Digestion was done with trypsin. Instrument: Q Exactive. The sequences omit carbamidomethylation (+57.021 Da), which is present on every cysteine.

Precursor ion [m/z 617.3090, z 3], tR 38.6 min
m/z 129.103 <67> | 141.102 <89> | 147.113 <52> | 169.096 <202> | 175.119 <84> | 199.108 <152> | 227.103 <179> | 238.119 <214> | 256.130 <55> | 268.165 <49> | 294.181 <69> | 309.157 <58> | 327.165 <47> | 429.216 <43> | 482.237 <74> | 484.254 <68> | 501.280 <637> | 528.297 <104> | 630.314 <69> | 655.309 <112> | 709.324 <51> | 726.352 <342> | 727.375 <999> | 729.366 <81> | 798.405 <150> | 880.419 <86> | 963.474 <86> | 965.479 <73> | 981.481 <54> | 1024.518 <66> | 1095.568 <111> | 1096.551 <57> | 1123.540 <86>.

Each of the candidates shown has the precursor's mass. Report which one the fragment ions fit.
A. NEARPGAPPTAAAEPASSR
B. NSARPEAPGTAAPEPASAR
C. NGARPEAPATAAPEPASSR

NSARPEAPGTAAPEPASAR (B).

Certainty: 99%
Fragment assignments: {"175.12": "y1", "501.28": "y5", "630.31": "y6", "727.38": "y7", "798.41": "y8", "429.22": "b4", "655.31": "b6", "726.35": "b7", "880.42": "b9", "981.48": "b10", "1123.54": "b12", "484.25": "y5-NH3", "709.32": "b7-NH3", "963.47": "b10-H2O", "482.24": "b10-H2O^2+", "141.10": "AP-CO internal", "169.10": "AP internal", "199.11": "PE-CO internal", "227.10": "PE internal", "327.17": "APGT internal"}